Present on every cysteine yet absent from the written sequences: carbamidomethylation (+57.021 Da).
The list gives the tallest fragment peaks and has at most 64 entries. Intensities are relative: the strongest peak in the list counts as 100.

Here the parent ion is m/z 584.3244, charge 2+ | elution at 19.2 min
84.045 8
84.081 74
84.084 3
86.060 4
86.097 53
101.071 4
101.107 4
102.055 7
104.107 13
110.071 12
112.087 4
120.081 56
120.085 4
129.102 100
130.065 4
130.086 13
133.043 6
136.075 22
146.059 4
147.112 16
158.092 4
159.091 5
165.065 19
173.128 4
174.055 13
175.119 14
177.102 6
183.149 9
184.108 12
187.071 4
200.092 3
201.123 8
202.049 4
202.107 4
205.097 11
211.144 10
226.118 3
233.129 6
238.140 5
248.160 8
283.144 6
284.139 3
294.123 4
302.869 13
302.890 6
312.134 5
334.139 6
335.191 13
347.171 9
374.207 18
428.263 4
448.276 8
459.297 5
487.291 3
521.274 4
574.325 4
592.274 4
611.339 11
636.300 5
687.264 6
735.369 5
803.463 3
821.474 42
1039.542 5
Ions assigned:
y1-H2O 129.102
K-NH3 immonium 84.081
L/I immonium 86.097
y7 821.474
Y immonium 136.075
PLY internal 374.207
y1 147.112
y1-NH3 130.086
y3 335.191
y5 611.339
b2 347.171
y4 448.276
y2 248.160
W immonium 159.091
y8 1039.542
W[Dioxidation]PLY internal 592.274
a1 101.107
PLYLS internal 574.325
PLYL internal 487.291
y7-H2O 803.463
Proposed peptides:
  KW[Dioxidation]PLYLSTK (prob. 90%)
PTMs: dioxidation on W2; Chemical formula: C56H86N12O15; Calculated monoisotopic mass: 1166.6336 Da; Backbone bonds with an ion: 7 of 8; Protein's organism: Mus musculus; Order not shown by the fragments: P3-L4

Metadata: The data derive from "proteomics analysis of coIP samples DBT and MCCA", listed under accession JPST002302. The material is from Mus musculus. The peptides result from digestion with trypsin. MS instrument: Q Exactive | fragmentation: HCD.